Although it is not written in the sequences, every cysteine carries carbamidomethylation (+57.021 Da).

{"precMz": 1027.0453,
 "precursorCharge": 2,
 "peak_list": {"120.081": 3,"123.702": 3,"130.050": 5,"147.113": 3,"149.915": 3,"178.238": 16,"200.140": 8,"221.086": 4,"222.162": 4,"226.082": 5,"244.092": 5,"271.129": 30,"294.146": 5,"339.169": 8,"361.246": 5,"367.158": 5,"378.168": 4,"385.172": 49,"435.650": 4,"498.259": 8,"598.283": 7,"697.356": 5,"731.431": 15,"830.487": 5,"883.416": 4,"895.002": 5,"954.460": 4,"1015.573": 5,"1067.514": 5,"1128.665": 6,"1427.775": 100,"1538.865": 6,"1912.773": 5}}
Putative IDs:
1. (fo)-LENLQPSDLGQVGEAIITK, 0.85
Mods: formylation on the N-terminus | Elemental formula: C89H149N23O32 | Monoisotopic mass: 2052.0739 Da | Error: +1.0 ppm | Share of listed intensity explained: 69% | Cleavages seen: 9 of 18 | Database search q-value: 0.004
Fragment matches: y1 147.11, int. EN-H2O 226.08, int. EN 244.09, b2 271.13, y3 361.25, b3-H2O 367.16, b3 385.17, b4 498.26, int. PSDLGQ 598.28, y7 731.43, y10 1015.57, y11 1128.67, y14 1427.78

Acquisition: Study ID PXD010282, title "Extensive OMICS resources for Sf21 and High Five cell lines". Species listed for the study: Spodoptera frugiperda and Trichoplusia ni. Conditions of this sample: strain: High Five; material: cells; extract: tryptic peptides, high pH reversed-phase prefractionated; method: MaxQuant Andromeda peak list, HCD FTMS. Enzyme used for proteolysis: trypsin. Multiply charged fragments may be listed at their singly charged m/z, since the data were charge-deconvoluted.